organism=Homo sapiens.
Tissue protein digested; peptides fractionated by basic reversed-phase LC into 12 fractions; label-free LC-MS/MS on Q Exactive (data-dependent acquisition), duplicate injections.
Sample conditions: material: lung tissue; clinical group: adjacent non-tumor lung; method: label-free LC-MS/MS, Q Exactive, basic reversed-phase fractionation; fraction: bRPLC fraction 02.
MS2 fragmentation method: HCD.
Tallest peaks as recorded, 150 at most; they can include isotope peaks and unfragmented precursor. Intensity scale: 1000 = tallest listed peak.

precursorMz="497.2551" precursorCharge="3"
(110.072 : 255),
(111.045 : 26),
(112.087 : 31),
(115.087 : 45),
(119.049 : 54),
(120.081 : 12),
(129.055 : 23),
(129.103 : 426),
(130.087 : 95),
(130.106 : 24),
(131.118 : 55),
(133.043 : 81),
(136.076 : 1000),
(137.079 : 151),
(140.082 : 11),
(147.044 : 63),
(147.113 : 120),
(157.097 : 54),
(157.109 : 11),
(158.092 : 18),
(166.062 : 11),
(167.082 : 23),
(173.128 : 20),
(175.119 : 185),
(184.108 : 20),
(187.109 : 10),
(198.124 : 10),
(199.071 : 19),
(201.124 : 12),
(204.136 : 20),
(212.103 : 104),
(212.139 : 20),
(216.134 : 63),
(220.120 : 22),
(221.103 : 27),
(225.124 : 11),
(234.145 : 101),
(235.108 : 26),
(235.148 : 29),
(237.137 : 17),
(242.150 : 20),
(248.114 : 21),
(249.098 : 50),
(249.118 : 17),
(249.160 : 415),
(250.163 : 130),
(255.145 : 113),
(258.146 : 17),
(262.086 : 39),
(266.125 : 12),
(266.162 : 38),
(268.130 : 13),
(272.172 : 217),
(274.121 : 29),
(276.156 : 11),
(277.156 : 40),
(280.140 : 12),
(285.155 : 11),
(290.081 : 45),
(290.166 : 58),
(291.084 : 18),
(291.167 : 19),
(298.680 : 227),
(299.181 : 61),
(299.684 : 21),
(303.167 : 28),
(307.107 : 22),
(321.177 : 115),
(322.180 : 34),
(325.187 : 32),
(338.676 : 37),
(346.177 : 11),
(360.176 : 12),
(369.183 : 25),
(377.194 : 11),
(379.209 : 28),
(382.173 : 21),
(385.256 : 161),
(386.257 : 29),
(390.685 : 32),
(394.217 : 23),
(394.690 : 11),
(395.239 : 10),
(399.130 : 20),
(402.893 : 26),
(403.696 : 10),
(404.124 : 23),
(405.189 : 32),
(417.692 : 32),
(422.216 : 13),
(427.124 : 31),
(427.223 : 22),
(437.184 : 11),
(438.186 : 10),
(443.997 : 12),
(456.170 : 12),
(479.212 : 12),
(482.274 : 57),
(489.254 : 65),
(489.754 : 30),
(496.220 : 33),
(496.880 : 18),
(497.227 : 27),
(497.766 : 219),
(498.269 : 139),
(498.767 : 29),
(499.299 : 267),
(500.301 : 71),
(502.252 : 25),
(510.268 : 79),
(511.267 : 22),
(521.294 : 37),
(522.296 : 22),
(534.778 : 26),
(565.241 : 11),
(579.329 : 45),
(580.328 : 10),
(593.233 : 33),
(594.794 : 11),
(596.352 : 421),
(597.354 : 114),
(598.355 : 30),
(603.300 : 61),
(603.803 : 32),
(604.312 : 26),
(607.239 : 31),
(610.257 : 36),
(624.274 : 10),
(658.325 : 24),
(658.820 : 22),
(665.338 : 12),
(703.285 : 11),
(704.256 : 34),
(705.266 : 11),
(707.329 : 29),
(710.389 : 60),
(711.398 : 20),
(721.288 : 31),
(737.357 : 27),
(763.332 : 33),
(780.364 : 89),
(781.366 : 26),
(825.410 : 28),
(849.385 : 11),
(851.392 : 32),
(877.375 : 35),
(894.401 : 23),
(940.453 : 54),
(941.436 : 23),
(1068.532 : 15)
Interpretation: (+43.01)-LQHKDDNPNLPR
Posterior probability: 0.99
Molecular formula: C62H100N22O21 | Calculated monoisotopic mass: 1488.7433 Da | Precursor mass error: +0.1 ppm | Matched intensity: 44% | Source protein: Albumin (ALB, P02768) | Position in protein: 127-138 | Protein's organism: Homo sapiens
Labelled peaks: 175.119 -> y1+; 272.172 -> y2+; 385.256 -> y3+; 499.299 -> y4+; 596.352 -> y5+; 298.680 -> y5++; 710.389 -> y6+; 940.453 -> y8+; 534.778 -> y9++; 603.300 -> y10++; 157.097 -> b1+; 285.155 -> b2+; 422.216 -> b3+; 665.338 -> b5+; 780.364 -> b6+; 390.685 -> b6++; 894.401 -> b7+; 658.325 -> b11++; 157.109 -> y1-H2O+; 158.092 -> y1-NH3+; 255.145 -> y2-NH3+; 482.274 -> y4-NH3+; 579.329 -> y5-NH3+; 290.166 -> y5-NH3++; 594.794 -> y10-NH3++; 268.130 -> b2-NH3+; 405.189 -> b3-NH3+; 763.332 -> b6-NH3+; 382.173 -> b6-NH3++; 877.375 -> b7-NH3+; 129.103 -> a1+; 394.217 -> a3+; 184.108 -> int(NP-CO); 212.103 -> int(NP); 266.125 -> int(QH); 266.162 -> int(HK); 325.187 -> int(PNL); 110.072 -> imm. H; 112.087 -> imm. R-NH3; 130.106 -> a1+ iso1; 299.181 -> y5++ iso1; 299.684 -> y5++ iso2; 386.257 -> y3+ iso1; 500.301 -> y4+ iso1; 580.328 -> y5-NH3+ iso1; 597.354 -> y5+ iso1; 598.355 -> y5+ iso2; 603.803 -> y10++ iso1; 711.398 -> y6+ iso1; 781.366 -> b6+ iso1